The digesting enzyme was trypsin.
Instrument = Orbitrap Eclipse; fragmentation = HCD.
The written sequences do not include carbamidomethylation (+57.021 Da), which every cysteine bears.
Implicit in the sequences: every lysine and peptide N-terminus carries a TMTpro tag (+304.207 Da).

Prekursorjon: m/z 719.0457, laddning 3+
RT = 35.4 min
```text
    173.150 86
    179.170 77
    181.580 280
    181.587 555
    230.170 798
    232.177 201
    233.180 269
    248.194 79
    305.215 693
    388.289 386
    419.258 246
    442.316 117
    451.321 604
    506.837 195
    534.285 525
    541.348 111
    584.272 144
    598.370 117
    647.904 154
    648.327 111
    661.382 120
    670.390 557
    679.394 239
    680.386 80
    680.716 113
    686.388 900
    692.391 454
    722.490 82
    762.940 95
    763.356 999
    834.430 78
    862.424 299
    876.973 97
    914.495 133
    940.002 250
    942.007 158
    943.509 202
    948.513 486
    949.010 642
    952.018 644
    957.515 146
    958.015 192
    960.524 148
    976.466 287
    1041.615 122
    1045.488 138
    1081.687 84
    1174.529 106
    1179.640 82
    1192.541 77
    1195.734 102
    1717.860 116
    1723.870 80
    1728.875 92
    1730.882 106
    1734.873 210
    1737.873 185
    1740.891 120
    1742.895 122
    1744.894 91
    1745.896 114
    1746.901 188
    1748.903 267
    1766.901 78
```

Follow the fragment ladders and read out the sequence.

The precursor has m/z 719.0457 and charge 3+, which gives a neutral mass of 2154.115 Da.

b ions in order from the N-terminus, measured from a proton (1.007):
b1 419.258: +418.251 = N with the terminal +304.21
b2 534.285: +115.027 = D
b3 648.327: +114.042 = N
b4 763.356: +115.029 = D
b5 862.424: +99.068 = V
b6 976.466: +114.042 = N
Whole peptide (MH+, less water) minus the last b ion: 1160.65 = a gap (residues unknown)

Putting the steps together: NDNDVN{1160.65}. This is not a full sequence.

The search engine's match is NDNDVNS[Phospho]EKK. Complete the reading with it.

1160.65 Da is S[Phospho]EK[TMTpro]K[TMTpro], whose residues add up to 1160.645.
Its calculated mass is 2154.114 Da, and the precursor gives 2154.115.

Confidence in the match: very strong, 99%
Fragment annotation: 763.356 = b4, 686.388 = precursor-H3PO4+++, 305.215 = whole tag, 451.321 = y1, 534.285 = b2, 862.424 = b5, 976.466 = b6, 419.258 = b1, 506.837 = y3++, 647.904 = y6-H3PO4++, 1045.488 = b7-H3PO4, 598.370 = y5-H3PO4++, 442.316 = y2++, 648.327 = b3, 541.348 = y4-H3PO4++, 1174.529 = b8-H3PO4, 1195.734 = y5-H3PO4, 1081.687 = y4-H3PO4, 834.430 = a5